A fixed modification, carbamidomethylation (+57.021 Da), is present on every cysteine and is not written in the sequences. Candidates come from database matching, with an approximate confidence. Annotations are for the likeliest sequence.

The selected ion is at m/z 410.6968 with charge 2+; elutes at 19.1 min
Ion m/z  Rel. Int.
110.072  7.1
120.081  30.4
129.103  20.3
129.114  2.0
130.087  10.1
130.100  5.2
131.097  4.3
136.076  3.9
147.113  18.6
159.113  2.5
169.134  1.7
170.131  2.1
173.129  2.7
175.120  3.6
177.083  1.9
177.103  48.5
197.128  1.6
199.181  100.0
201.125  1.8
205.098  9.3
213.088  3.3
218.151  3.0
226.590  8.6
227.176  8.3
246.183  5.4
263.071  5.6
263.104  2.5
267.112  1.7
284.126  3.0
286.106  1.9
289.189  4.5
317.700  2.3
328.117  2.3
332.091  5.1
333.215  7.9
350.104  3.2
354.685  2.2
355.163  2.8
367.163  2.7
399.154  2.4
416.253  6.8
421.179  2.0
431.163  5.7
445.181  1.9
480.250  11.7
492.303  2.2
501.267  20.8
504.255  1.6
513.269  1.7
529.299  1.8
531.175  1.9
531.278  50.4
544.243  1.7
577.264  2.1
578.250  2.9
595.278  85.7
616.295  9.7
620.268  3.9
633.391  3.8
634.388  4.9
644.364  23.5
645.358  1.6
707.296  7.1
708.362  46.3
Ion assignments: 120.08 [Imm-F]; 129.10 [y1-H2O]; 130.09 [y1-NH3]; 147.11 [y1]; 177.10 [a2]; 201.13 [y2-NH3]; 205.10 [b2]; 218.15 [y2]; 284.13 [internal-PDA]; 289.19 [y3]; 328.12 [internal-DPD]; 355.16 [internal-PDAA]; 399.15 [internal-DPDA]; 501.27 [y5]; 616.30 [y6]
Suggested sequence: GFDPDAAK [firm]
Modified residues: none
Molecular formula: C36H53N9O13
Monoisotopic mass: 819.3763 Da
Explained intensity: 28%
Residues the ladder does not order: G1-F2, P4-D5

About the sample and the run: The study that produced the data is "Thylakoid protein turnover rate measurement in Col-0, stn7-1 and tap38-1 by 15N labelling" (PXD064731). Taxonomy: Arabidopsis thaliana. Sample details: strain: Col-0; genotype: wild type; treatment: 15N metabolic labelling. The sample was digested using trypsin. Spectra were recorded on Orbitrap Exploris 240 using HCD fragmentation.